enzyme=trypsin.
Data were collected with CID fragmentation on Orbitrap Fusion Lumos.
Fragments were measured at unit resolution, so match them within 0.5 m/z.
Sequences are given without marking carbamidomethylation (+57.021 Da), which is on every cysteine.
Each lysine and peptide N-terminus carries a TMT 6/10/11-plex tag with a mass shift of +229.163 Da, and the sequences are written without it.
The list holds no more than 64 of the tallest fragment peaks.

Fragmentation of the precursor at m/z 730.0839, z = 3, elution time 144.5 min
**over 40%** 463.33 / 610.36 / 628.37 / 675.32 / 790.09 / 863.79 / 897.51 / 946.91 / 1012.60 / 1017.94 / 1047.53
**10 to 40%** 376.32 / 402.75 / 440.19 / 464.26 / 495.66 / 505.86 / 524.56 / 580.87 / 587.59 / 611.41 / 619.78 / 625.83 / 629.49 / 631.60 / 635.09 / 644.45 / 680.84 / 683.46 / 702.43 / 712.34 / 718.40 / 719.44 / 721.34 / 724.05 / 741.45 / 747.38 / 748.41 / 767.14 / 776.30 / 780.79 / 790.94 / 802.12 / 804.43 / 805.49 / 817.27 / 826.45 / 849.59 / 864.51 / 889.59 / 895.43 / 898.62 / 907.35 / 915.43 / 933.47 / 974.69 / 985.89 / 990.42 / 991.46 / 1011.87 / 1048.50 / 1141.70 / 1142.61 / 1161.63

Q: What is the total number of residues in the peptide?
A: 17 residues in total.

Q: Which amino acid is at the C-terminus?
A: The residue is lysine (K).

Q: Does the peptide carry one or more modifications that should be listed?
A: The answer is no.

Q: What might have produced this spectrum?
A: VAEVLSSLLGGEGHFSK
Assignment confidence: 0.99

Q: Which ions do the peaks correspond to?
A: y1 at 376.32 | y5 2+ at 402.75 | y2 at 463.33 | y2 M+1 at 464.26 | b8-H2O 2+ at 505.86 | y8 2+ at 524.56 | y9 2+ at 580.87 | y3 at 610.36 | y3 M+1 at 611.41 | b4 or b11 2+ at 628.37 | y11 2+ at 680.84 | b13 2+ at 721.34 | b5 at 741.45 | y4 at 747.38 | b14 2+ at 790.09 | y5 at 804.43 | b15 2+ at 863.79 | y15 2+ at 895.43 | b7-H2O at 897.51 | b7-H2O M+1 at 898.62 | b7 or y6-H2O at 915.43 | y6 at 933.47 | y7 at 990.42 | y8 at 1047.53 | y8 M+1 at 1048.50 | b9 at 1141.70 | b9 M+1 at 1142.61